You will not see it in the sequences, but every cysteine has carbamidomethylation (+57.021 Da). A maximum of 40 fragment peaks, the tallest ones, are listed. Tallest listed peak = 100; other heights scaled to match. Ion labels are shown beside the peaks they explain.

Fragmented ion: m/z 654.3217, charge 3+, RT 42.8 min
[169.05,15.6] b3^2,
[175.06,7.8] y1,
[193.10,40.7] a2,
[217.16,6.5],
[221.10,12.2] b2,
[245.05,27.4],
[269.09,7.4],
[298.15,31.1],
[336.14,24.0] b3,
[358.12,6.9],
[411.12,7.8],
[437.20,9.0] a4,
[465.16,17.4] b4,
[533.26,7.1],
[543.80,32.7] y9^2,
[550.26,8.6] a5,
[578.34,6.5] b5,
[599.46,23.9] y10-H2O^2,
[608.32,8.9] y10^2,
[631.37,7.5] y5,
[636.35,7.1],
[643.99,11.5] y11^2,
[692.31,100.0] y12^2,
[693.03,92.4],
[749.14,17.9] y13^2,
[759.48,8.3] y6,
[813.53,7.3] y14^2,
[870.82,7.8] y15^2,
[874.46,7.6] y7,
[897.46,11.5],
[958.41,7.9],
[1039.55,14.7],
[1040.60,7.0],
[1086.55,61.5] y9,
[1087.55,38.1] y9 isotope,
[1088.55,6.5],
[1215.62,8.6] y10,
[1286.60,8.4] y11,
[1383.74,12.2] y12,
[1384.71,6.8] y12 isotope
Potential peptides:
  GYDEIPAEPN(deam)DKTEILR (prob. 0.95)
Modifications: deamidation on N10; Mass error: +0.4 ppm; Matched intensity: 68%; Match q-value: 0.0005; From protein: Titin (TTN, Q8WZ42)

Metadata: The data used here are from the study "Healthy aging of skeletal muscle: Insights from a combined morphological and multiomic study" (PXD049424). This one is from Homo sapiens. Recorded for this sample: material: skeletal muscle biopsy; clinical group: healthy (no neuromuscular disorder); extract: whole tissue protein lysate, tryptic digest. The protease used was trypsin. Spectra were recorded on Orbitrap Fusion Lumos using HCD fragmentation. Fragment m/z values are accurate only to about 0.5.